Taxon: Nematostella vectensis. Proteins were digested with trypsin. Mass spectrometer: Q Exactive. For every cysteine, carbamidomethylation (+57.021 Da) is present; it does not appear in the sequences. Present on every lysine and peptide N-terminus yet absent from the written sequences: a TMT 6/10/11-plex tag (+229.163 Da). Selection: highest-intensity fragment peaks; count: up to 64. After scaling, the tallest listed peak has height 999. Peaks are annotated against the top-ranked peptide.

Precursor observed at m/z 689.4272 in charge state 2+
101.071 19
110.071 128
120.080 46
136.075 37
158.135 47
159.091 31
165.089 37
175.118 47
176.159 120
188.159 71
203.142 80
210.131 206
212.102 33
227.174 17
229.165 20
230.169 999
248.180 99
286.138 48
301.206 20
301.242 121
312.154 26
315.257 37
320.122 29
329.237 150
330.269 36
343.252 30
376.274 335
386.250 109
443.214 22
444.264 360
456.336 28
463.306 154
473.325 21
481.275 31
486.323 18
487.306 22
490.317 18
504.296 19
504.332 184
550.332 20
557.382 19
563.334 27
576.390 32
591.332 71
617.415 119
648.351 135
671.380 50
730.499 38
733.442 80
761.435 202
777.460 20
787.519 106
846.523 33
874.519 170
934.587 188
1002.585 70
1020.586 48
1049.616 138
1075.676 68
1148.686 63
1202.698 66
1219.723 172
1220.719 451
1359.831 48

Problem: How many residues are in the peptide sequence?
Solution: It contains 8 residues.

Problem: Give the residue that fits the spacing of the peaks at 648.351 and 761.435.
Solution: gap=113.084; residue=leucine or isoleucine (L/I); residue mass=113.084

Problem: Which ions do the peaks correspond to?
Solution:
376.274 y1
504.332 y2
617.415 y3
730.499 y4
787.519 y5
934.587 y6
1049.616 y7
329.237 b1
444.264 b2
591.332 b3
648.351 b4
761.435 b5
874.519 b6
1002.585 b7
486.323 y2-H2O
487.306 y2-NH3
301.242 a1
563.334 a3
733.442 a5
846.523 a6
320.122 internal DFG
101.071 immonium Q
120.080 immonium F
230.169 intact tag

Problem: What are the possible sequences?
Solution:
#1 VDFGLIQK | 99%